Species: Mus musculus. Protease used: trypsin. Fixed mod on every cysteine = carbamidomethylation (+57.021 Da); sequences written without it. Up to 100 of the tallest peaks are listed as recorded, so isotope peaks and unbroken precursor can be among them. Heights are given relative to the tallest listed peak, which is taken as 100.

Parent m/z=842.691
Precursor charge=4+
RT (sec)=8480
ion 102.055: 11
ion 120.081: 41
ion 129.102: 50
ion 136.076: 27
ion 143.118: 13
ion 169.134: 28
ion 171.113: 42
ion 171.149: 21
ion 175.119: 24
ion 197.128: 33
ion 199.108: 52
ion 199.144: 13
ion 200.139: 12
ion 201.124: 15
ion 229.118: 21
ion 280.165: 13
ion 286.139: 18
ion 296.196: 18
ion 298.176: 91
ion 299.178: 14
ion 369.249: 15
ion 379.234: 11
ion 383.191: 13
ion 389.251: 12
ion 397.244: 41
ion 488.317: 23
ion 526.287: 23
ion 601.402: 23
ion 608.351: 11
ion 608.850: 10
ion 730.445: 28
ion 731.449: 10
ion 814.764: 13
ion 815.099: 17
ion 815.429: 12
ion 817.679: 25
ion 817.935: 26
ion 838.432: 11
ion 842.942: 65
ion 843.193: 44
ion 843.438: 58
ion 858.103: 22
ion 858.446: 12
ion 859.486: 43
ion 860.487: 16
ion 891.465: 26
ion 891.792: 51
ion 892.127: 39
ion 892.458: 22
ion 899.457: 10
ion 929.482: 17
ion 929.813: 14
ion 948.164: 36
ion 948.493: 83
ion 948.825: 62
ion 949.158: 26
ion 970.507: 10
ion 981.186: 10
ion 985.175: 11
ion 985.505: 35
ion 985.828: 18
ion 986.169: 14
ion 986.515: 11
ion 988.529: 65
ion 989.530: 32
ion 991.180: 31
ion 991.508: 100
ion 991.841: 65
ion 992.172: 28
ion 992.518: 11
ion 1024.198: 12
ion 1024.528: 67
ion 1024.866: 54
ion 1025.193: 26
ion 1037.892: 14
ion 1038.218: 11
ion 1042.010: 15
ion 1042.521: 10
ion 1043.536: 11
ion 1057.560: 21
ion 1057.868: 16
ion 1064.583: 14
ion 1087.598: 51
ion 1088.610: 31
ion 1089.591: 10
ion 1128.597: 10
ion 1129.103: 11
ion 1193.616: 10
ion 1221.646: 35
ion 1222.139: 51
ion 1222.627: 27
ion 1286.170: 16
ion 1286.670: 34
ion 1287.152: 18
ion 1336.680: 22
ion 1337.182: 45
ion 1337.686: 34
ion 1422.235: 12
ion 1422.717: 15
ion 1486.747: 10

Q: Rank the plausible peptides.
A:
1. TPVVEGLTEGEEEELRAELAKVEEEIVTLR (99%)

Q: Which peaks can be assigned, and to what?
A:
Imm-E: 102.055
int. PV-28: 169.134
a2: 171.113
int. VV-28: 171.149
y1: 175.119
int. PV: 197.128
b2: 199.108
int. VV: 199.144
int. AK: 200.139
int. VT: 201.124
int. VE: 229.118
b3-18: 280.165
int. VEG: 286.139
int. PVV: 296.196
b3: 298.176
b3 isotope: 299.178
a4: 369.249
b4-18: 379.234
y3: 389.251
b4: 397.244
y4: 488.317
b5: 526.287
y5: 601.402
y10^2: 608.351
y10^2 isotope: 608.850
y6: 730.445
y6 isotope: 731.449
y21^3: 814.764
y21^3 isotope: 815.099
y21^3 2nd isotope: 815.429
parent-17^4: 838.432
y7: 859.486
y7 isotope: 860.487
y23^3: 891.465
y23^3 isotope: 891.792
y23^3 2nd isotope: 892.127
y23^3 3rd isotope: 892.458
y25^3: 948.164
y25^3 isotope: 948.493
y25^3 2nd isotope: 948.825
y25^3 3rd isotope: 949.158
y8-18: 970.507
y8: 988.529
y8 isotope: 989.530
y26^3: 991.180
y26^3 isotope: 991.508
y26^3 2nd isotope: 991.841
y26^3 3rd isotope: 992.172
y27^3: 1024.198
y9: 1087.598
y9 isotope: 1088.610
y29^3: 1089.591
y19^2: 1128.597
y19^2 isotope: 1129.103
y21^2: 1221.646
y21^2 isotope: 1222.139
y22^2: 1286.170
y22^2 isotope: 1286.670
y23^2: 1336.680
y23^2 isotope: 1337.182
y23^2 2nd isotope: 1337.686